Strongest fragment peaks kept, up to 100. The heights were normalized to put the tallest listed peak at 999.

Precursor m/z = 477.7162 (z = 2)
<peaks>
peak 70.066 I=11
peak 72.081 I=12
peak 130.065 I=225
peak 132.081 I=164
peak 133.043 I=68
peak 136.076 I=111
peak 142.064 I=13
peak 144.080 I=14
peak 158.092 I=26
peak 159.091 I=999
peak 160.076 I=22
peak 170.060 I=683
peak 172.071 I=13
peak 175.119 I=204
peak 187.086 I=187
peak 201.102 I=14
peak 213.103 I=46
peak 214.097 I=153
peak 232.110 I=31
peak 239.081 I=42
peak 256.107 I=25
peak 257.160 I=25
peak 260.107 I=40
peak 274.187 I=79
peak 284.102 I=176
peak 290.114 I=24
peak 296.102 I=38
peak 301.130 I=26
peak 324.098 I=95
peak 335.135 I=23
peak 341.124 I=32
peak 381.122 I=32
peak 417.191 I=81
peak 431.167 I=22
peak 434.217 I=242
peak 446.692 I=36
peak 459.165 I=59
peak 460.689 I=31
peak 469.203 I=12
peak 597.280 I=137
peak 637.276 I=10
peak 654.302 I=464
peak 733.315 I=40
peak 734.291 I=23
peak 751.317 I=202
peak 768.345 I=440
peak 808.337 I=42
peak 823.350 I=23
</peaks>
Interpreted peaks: 175.119: y(1) +R, 274.187: y(2) +V, 434.217: y(3) +C[Carbamidomethyl], 597.280: y(4) +Y, 654.302: y(5) +G, 768.345: y(6) +N, 301.130: b(2) +WN, 158.092: y(1)-NH3, 257.160: y(2)-NH3, 417.191: y(3)-NH3, 637.276: y(5)-NH3, 751.317: y(6)-NH3, 284.102: b(2)-NH3, 341.124: b(3)-NH3, 469.203: precursor-NH3++, 172.071: internal-NG, 232.110: internal-C[Carbamidomethyl]V-CO, 260.107: internal-C[Carbamidomethyl]V, 324.098: internal-YC[Carbamidomethyl], 335.135: internal-NGY, 381.122: internal-GYC[Carbamidomethyl], 72.081: imm V, 133.043: imm C(cam), 136.076: imm Y, 159.091: imm W
Interpretation: WNGYC[Carbamidomethyl]VR
P(correct): 0.99
PTMs: carbamidomethylation on C5; Elemental formula: C42H59N13O11S; Precursor mass error: +0.1 ppm; Bonds covered: 6 of 6; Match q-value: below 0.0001; Neutral mass: 953.418 Da

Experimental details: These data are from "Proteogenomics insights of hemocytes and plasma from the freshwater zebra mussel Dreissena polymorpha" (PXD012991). Source organism: Dreissena polymorpha. Digestion: trypsin. Note that the instrument was Q Exactive.